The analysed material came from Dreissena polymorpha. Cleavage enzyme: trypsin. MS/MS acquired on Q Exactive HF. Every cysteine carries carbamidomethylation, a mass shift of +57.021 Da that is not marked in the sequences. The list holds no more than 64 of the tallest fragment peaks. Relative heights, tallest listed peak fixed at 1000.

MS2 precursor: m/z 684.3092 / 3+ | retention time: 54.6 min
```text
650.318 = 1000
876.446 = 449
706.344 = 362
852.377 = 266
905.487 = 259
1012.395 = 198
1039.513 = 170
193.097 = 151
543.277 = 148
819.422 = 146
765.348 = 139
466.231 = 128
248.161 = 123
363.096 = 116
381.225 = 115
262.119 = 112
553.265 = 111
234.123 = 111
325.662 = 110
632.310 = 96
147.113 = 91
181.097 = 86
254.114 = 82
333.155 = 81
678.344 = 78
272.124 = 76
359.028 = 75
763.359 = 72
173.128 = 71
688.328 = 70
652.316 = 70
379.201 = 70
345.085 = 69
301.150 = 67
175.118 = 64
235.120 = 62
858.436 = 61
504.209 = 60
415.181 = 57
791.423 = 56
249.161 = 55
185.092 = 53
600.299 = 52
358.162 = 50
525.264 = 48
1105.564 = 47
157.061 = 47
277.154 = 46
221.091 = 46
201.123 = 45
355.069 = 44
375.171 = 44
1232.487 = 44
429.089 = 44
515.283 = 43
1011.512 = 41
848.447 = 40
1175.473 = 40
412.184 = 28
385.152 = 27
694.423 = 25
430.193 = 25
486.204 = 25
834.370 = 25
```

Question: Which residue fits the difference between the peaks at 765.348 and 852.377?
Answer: The step is 87.029; serine (S) has residue mass 87.032 and matches it.

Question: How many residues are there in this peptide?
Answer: It contains 18 residues.

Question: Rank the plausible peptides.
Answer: {"KGDELYLGYCSDPSSMTK": "99%"}

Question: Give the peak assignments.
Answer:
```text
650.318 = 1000 y6
876.446 = 449 b8
706.344 = 362 b6
852.377 = 266 y8
905.487 = 259 unassigned
1012.395 = 198 unassigned
1039.513 = 170 b9
193.097 = 151 int. GY-CO
543.277 = 148 b5
819.422 = 146 b7
765.348 = 139 y7
466.231 = 128 y4
248.161 = 123 y2
363.096 = 116 int. CSD
381.225 = 115 unassigned
262.119 = 112 unassigned
553.265 = 111 y5
234.123 = 111 unassigned
325.662 = 110 y6^2
632.310 = 96 y6-H2O
147.113 = 91 y1
181.097 = 86 y3-H2O^2
254.114 = 82 int. PSS-H2O
333.155 = 81 unassigned
678.344 = 78 a6
272.124 = 76 int. PSS
359.028 = 75 unassigned
763.359 = 72 unassigned
173.128 = 71 unassigned
688.328 = 70 b6-H2O
652.316 = 70 unassigned
379.201 = 70 y3
345.085 = 69 int. CSD-H2O
301.150 = 67 b3
175.118 = 64 unassigned
235.120 = 62 unassigned
858.436 = 61 b8-H2O
504.209 = 60 int. PSSMT
415.181 = 57 int. GDEL
791.423 = 56 unassigned
249.161 = 55 int. LY-CO
185.092 = 53 int. PS
600.299 = 52 unassigned
358.162 = 50 int. DEL
525.264 = 48 b5-H2O
1105.564 = 47 unassigned
157.061 = 47 unassigned
277.154 = 46 int. LY
221.091 = 46 int. GY
201.123 = 45 unassigned
355.069 = 44 unassigned
375.171 = 44 unassigned
1232.487 = 44 y11
429.089 = 44 unassigned
515.283 = 43 a5
1011.512 = 41 a9
848.447 = 40 a8
1175.473 = 40 y10
412.184 = 28 b4-H2O
385.152 = 27 unassigned
694.423 = 25 unassigned
430.193 = 25 b4
486.204 = 25 unassigned
834.370 = 25 y8-H2O
```